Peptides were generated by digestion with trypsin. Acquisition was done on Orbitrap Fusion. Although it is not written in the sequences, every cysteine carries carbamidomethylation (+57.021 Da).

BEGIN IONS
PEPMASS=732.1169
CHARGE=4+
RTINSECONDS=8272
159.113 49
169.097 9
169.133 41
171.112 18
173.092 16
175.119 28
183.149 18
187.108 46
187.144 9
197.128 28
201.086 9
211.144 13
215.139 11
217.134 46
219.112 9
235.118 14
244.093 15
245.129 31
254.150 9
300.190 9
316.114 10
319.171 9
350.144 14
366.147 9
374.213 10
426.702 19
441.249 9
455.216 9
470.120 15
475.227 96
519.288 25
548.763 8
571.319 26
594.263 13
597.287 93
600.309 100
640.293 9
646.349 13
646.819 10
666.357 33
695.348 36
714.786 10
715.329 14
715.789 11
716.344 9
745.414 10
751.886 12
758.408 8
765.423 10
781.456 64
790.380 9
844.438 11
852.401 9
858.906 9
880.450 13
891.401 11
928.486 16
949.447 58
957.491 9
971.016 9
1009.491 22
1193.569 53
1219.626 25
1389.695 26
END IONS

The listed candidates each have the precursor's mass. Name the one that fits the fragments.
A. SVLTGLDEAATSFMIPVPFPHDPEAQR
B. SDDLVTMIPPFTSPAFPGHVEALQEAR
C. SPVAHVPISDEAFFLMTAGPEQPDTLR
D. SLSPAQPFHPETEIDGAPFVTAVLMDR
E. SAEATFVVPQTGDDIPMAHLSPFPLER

Pick A, SVLTGLDEAATSFMIPVPFPHDPEAQR.

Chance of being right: 99%
Ion assignments:
a2+	159.113
b2-H2O+	169.097
int. PV-CO	169.133
int. GL	171.112
int. AT	173.092
y1+	175.119
int. IP-CO	183.149
b2+	187.108
int. LT-CO	187.144
int. PV	197.128
int. EA	201.086
int. IP	211.144
int. LT	215.139
int. PF-CO	217.134
int. PH	235.118
int. PF	245.129
b3+	300.190
int. DEA	316.114
int. PHD	350.144
int. SFM	366.147
y3+	374.213
y7++	426.702
int. PVPF	441.249
y8++	475.227
y9++	548.763
int. PFPHD	594.263
y10++	597.287
y5+	600.309
y11++	646.819
y12++	695.348
y6+	715.329
y13++	751.886
y7+	852.401
y8+	949.447
b10+	957.491
y10+	1193.569
y12+	1389.695